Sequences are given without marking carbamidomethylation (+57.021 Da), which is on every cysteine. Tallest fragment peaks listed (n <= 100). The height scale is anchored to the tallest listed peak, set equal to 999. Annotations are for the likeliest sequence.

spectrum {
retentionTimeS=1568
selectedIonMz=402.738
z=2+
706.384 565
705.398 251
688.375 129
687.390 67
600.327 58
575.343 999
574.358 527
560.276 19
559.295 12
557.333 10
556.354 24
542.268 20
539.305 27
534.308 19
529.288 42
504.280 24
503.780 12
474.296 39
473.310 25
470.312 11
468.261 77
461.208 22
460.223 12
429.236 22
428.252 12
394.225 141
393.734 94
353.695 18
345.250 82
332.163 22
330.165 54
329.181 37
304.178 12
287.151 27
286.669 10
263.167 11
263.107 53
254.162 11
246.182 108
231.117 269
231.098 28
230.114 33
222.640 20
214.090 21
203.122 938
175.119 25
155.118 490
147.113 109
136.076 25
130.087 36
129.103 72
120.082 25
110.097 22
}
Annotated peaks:
147.11	y1+
246.18	y2+
345.25	y3+
473.31	y4+
574.36	y5+
705.40	y6+
231.12	b2+
332.16	b3+
460.22	b4+
559.30	b5+
129.10	y1-H2O+
130.09	y1-NH3+
557.33	y5-NH3+
687.39	y6-H2O+
688.38	y6-NH3+
542.27	b5-NH3+
203.12	a2+
393.73	p-H2O++
394.23	p-NH3++
230.11	internal TQ
329.18	internal TQV
428.25	internal TQVV
Best hit: VMTQVVK
Reliability: 0.99
Formula: C35H65N9O10S | Intensity explained: 52% | Cleavages seen: 6 of 6 | Protein match: Coiled-coil domain-containing protein 40 (CCDC40, Q4G0X9) | Residues: 417-423 | Precursor neutral mass: 803.461 Da | Order taken from the database: none

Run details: The sample was taken from Homo sapiens. Digestion protease: trypsin. Which fragmentation method? HCD.